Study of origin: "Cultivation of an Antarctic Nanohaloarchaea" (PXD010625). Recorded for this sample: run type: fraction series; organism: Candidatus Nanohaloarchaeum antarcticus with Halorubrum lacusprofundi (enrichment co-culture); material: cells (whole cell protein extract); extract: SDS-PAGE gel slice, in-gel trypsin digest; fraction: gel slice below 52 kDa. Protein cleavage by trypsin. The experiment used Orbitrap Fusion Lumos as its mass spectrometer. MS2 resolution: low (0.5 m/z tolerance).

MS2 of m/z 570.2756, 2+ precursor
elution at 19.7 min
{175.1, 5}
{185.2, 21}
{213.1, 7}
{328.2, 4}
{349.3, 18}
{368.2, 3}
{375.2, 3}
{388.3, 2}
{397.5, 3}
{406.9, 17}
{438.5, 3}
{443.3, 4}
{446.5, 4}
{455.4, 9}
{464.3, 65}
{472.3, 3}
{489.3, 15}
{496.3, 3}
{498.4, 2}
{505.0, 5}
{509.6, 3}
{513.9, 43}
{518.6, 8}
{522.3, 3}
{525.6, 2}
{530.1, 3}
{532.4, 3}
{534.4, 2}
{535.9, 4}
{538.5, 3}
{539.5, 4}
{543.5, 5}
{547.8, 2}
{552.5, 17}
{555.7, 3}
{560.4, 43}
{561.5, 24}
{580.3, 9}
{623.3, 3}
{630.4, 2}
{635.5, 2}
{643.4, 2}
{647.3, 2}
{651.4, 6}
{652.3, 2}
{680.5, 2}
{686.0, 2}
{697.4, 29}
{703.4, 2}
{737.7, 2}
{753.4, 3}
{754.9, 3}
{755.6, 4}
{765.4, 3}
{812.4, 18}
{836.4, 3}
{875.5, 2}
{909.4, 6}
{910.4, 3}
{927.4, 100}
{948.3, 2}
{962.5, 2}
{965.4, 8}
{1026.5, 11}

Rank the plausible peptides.
LVDDHANAER, probability 0.99

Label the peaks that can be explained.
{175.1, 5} y1
{185.2, 21} a2
{213.1, 7} b2
{328.2, 4} b3
{349.3, 18} y6^2
{368.2, 3} unassigned
{375.2, 3} y3
{388.3, 2} unassigned
{397.5, 3} unassigned
{406.9, 17} y7^2
{438.5, 3} unassigned
{443.3, 4} b4
{446.5, 4} unassigned
{455.4, 9} y8-H2O^2
{464.3, 65} y8^2
{472.3, 3} y4-NH3
{489.3, 15} y4
{496.3, 3} unassigned
{498.4, 2} unassigned
{505.0, 5} unassigned
{509.6, 3} unassigned
{513.9, 43} y9^2
{518.6, 8} unassigned
{522.3, 3} unassigned
{525.6, 2} unassigned
{530.1, 3} unassigned
{532.4, 3} unassigned
{534.4, 2} unassigned
{535.9, 4} unassigned
{538.5, 3} unassigned
{539.5, 4} unassigned
{543.5, 5} unassigned
{547.8, 2} unassigned
{552.5, 17} unassigned
{555.7, 3} unassigned
{560.4, 43} y5
{561.5, 24} unassigned
{580.3, 9} b5
{623.3, 3} a6
{630.4, 2} unassigned
{635.5, 2} unassigned
{643.4, 2} unassigned
{647.3, 2} unassigned
{651.4, 6} b6
{652.3, 2} b6 iso1
{680.5, 2} unassigned
{686.0, 2} unassigned
{697.4, 29} y6
{703.4, 2} unassigned
{737.7, 2} unassigned
{753.4, 3} unassigned
{754.9, 3} unassigned
{755.6, 4} unassigned
{765.4, 3} b7
{812.4, 18} y7
{836.4, 3} b8
{875.5, 2} unassigned
{909.4, 6} y8-H2O
{910.4, 3} unassigned
{927.4, 100} y8
{948.3, 2} unassigned
{962.5, 2} unassigned
{965.4, 8} b9
{1026.5, 11} y9

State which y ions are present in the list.
y1, y3, y4, y5, y6, y7, y8 and y9.

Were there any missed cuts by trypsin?
None were missed.

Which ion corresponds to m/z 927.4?
Peak m/z 927.4 -> y8: the last 8 residues (DDHANAER), charge 1+.

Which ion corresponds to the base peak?
The annotation at m/z 927.4 is y8, which stands for the last 8 residues (DDHANAER), charge 1+.